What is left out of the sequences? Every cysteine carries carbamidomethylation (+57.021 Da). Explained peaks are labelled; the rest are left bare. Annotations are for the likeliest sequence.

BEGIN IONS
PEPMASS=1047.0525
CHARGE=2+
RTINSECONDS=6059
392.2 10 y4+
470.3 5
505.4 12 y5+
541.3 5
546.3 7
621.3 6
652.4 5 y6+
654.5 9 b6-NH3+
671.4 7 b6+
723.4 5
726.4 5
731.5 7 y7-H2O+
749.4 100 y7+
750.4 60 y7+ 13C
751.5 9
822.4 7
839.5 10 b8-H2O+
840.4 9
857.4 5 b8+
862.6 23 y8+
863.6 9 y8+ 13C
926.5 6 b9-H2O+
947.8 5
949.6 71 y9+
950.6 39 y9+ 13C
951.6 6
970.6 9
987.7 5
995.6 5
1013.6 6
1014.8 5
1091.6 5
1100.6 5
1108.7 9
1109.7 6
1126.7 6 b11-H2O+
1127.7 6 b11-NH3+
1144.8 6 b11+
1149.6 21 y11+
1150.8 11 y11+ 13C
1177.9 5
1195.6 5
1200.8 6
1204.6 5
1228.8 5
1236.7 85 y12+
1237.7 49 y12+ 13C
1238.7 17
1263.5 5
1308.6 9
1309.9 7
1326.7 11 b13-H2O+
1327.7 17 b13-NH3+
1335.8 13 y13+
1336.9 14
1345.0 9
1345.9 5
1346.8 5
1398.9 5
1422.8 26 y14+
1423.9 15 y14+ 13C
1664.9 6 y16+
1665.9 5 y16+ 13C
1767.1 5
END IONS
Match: IN(deam)LSNQSVSTVSLPFLGMGK
Estimated confidence: uncertain
Runners-up: INLSN(deam)QSVSTVSLPFLGMGK (outside chance); INLSNQ(deam)SVSTVSLPFLGMGK (outside chance)
The peaks do not settle the modification site.
Protein match: Chaperone protein DnaK (dnaK, Q49539)
Organism: Mesomycoplasma hyopneumoniae
Observed mass: 2092.090 Da

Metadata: Organisms in this study: Mesomycoplasma hyopneumoniae 232 and Mycoplasma feriruminatoris. The proteins had been digested by trypsin. The mass spectrometer used was LTQ Orbitrap Velos, with CID as the fragmentation method. The fragment scans are low resolution (about ±0.5 m/z).